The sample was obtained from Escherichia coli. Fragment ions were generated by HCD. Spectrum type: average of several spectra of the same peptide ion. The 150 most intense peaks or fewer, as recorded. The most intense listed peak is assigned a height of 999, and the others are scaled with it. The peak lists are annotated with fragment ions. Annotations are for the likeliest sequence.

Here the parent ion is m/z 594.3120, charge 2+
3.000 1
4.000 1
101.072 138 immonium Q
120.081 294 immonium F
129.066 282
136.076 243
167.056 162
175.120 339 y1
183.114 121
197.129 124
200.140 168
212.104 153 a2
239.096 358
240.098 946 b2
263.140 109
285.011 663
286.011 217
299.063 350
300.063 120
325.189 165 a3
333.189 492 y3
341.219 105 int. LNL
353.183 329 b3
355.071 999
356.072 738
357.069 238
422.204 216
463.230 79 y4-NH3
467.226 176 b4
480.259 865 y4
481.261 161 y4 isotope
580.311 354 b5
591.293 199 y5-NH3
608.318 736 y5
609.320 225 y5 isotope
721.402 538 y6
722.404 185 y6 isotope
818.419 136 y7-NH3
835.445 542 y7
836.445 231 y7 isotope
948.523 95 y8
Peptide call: Q(pyro)QLNLQFGTR (99%)
Mods: cyclisation to pyroglutamate on Q1 | Elemental formula: C52H82N16O16 | Theoretical neutral mass: 1186.6095 Da | Intensity explained: 59% | Source protein: DNA mismatch repair protein MutS (mutS, P23909)